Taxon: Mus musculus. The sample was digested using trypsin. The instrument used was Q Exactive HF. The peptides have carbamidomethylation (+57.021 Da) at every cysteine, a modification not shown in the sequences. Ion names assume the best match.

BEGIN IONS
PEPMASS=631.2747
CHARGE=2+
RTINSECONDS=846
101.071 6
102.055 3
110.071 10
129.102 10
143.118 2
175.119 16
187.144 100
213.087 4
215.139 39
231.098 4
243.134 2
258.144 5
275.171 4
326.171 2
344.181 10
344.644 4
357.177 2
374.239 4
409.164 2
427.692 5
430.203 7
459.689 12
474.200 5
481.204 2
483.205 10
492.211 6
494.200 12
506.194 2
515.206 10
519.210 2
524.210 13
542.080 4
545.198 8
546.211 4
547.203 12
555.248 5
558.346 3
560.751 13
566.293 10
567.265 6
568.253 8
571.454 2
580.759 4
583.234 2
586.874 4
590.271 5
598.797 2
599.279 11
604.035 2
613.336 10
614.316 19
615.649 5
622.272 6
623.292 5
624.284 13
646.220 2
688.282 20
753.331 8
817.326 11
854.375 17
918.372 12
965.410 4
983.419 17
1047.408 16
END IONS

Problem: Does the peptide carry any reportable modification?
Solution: Yes. The peptide carries the following: oxidation on M9.

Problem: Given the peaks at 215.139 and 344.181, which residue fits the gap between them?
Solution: Spacing 129.042 -> glutamate (E), residue mass 129.043.

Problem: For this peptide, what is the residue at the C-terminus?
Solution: Arginine, written R.

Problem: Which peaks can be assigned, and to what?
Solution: 175.119 -> y1 +R, 494.200 -> y4 +GM[Oxidation]D, 688.282 -> y6 +GH, 344.644 -> y6^2, 817.326 -> y7 +E, 409.164 -> y7^2, 918.372 -> y8 +T, 459.689 -> y8^2, 1047.408 -> y9 +E, 524.210 -> y9^2, 580.759 -> y10^2 +L, 215.139 -> b2 +TL, 344.181 -> b3 +E, 430.203 -> y4-CH4SO, 567.265 -> y5-CH4SO, 624.284 -> y6-CH4SO, 753.331 -> y7-CH4SO, 854.375 -> y8-CH4SO, 427.692 -> y8-CH4SO^2, 983.419 -> y9-CH4SO, 492.211 -> y9-CH4SO^2, 515.206 -> y9-H2O^2, 326.171 -> b3-H2O, 187.144 -> a2, 599.279 -> parent-CH4SO^2, 622.272 -> parent-H2O^2, 213.087 -> internal ET-H2O, 231.098 -> internal ET, 243.134 -> internal LE, 102.055 -> imm(E), 110.071 -> imm(H)

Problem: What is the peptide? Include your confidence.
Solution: TLETEGHGM[Oxidation]DR
Est. probability: 0.99